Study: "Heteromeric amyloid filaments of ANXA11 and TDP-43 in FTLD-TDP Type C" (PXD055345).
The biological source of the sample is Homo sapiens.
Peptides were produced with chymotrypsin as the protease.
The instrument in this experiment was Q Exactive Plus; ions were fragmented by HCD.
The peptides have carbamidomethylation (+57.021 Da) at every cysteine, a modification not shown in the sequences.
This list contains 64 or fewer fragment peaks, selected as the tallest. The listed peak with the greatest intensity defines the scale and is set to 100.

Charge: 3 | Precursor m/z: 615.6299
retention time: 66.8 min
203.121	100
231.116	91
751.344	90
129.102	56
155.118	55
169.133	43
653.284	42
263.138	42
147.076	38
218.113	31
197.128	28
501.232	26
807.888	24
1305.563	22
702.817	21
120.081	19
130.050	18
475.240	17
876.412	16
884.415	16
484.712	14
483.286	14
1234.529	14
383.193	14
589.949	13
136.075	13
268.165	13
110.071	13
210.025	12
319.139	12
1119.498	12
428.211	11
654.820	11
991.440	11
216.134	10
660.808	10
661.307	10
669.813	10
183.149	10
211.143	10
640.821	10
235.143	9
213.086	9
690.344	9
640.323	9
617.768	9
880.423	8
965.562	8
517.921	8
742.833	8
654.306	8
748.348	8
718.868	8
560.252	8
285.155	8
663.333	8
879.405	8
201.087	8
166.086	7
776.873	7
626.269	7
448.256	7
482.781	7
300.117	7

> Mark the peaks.
ion	m/z
y2 +HY	319.139
y3 +R	475.240
y5 +CI	748.348
y6 +Q	876.412
y7 +D	991.440
y8 +Q	1119.498
y8^2	560.252
y9 +D	1234.529
y9^2	617.768
y10 +A	1305.563
y10^2	653.284
y11^2 +V	702.817
y12^2 +P	751.344
y12^3	501.232
y13^2 +L	807.888
b2 +VM	231.116
y12-17^2	742.833
a2	203.121
int(PV-28)	169.133
int(LP-28)	183.149
int(PV)	197.128
int(LP)	211.143
int(PVA)	268.165
int(PVAD)	383.193
imm(H)	110.071
imm(Y)	136.075

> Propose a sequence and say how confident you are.
VMLPVADQDQCIRHY (secure)